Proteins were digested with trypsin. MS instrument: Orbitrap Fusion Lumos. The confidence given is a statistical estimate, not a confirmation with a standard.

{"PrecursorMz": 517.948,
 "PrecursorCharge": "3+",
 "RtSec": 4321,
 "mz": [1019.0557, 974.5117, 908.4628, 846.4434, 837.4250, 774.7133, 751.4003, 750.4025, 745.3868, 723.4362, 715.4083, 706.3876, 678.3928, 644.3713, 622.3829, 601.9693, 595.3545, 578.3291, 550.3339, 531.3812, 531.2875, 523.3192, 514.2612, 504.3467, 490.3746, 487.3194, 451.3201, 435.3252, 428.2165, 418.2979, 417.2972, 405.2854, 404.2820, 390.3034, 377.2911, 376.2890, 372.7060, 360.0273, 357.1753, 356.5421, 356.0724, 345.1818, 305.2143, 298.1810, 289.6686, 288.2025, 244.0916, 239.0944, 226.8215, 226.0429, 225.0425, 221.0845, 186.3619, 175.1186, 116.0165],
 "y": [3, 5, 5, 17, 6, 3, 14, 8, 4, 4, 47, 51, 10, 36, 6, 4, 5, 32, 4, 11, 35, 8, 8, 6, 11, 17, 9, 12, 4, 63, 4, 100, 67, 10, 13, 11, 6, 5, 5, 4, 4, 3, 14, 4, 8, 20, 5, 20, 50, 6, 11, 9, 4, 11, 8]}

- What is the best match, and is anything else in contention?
    [TMTpro]-LC[Carbamidomethyl]QMAINELR 99%

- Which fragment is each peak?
  - 418.2979: b1
- 706.3876: b3
- 715.4083: y6
- 644.3713: y5
- 531.2875: y4
- 578.3291: b2
- 288.2025: y2
- 846.4434: y7
- 305.2143: cleaved tag
- 175.1186: y1
- 390.3034: a1
- 678.3928: a3
- 514.2612: y4-NH3
- 837.4250: b4
- 908.4628: b5
- 244.0916: internal NE
- 357.1753: internal INE
- 974.5117: y8
- 550.3339: a2
- 428.2165: internal AINE

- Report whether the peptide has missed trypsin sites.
  No, none.

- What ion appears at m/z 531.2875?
  Identity of m/z 531.2875: y4 - the last 4 residues (NELR), charge 1+.

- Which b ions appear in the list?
  b1, b2, b3, b4 and b5.